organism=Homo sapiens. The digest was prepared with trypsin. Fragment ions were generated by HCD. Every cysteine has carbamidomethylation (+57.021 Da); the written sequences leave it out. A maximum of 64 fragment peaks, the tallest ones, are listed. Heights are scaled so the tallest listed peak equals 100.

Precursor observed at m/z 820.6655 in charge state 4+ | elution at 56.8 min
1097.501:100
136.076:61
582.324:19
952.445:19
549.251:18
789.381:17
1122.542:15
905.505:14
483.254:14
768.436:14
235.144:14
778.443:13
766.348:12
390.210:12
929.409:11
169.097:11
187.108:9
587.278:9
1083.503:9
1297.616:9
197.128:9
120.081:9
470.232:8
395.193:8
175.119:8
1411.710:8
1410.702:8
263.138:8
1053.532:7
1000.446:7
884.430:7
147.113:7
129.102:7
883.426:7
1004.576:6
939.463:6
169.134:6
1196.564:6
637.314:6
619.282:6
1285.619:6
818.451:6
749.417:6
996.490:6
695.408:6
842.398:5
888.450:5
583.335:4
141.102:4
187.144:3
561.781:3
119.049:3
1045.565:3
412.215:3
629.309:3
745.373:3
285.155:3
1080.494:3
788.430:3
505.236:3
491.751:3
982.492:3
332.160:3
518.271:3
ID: M[Oxidation]KETAEAYLGQPVKHAVITVPAYFNDSQR
Posterior probability: 90%
Modifications: oxidation on M1 | Molecular formula: C146H227N39O45S | Mass error: -2.0 ppm | Matched intensity: 48% | Protein: Heat shock 70 kDa protein 6 (HSPA6, P17066) | Protein positions: 129-157
Fragment ions:
m/z 175.119: y1
m/z 390.210: y3
m/z 505.236: y4
m/z 619.282: y5
m/z 766.348: y6
m/z 929.409: y7
m/z 1000.446: y8
m/z 1097.501: y9
m/z 549.251: y9(2+)
m/z 1196.564: y10
m/z 1297.616: y11
m/z 1410.702: y12
m/z 141.102: internal-PA-28
m/z 169.097: internal-PA
m/z 169.134: internal-PV-28
m/z 197.128: internal-PV
m/z 332.160: internal-PAY
m/z 120.081: imm. F
m/z 136.076: imm. Y
m/z 1411.710: y12 M+1